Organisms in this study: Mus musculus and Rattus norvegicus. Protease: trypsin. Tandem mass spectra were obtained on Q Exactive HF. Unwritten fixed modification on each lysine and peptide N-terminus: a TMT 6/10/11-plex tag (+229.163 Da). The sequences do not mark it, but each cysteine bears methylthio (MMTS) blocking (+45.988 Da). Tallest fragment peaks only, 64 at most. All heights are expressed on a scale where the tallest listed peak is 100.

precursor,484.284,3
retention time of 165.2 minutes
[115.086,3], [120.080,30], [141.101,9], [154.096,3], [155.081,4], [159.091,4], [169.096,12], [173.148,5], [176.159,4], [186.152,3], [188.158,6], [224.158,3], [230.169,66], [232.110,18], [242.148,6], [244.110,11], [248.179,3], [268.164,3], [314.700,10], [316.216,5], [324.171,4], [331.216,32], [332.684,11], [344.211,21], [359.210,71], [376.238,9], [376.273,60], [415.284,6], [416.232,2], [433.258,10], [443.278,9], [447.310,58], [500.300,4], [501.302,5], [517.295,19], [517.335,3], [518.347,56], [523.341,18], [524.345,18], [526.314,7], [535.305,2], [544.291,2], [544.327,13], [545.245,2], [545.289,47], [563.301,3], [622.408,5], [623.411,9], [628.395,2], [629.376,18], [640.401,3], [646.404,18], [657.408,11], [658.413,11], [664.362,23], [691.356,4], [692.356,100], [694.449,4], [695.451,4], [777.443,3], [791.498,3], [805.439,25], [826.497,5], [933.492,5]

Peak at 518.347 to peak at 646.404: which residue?
A residue mass of 128.059, that of glutamine (Q), matches the observed gap of 128.057.

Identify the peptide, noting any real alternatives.
EWFLQAAK
ID confidence: high, 99%

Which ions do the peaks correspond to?
120.080 immonium F | 159.091 immonium W | 224.158 y2^2 | 230.169 cleaved tag | 242.148 int(LQ) | 331.216 a1 | 359.210 b1 | 376.273 y1 | 447.310 y2 | 517.295 a2 | 518.347 y3 | 545.289 b2 | 628.395 y4-18 | 629.376 y4-17 | 646.404 y4 | 664.362 a3 | 692.356 b3 | 777.443 a4 | 805.439 b4 | 933.492 b5

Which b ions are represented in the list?
b1, b2, b3, b4 and b5.

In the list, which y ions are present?
y1, y2, y3 and y4.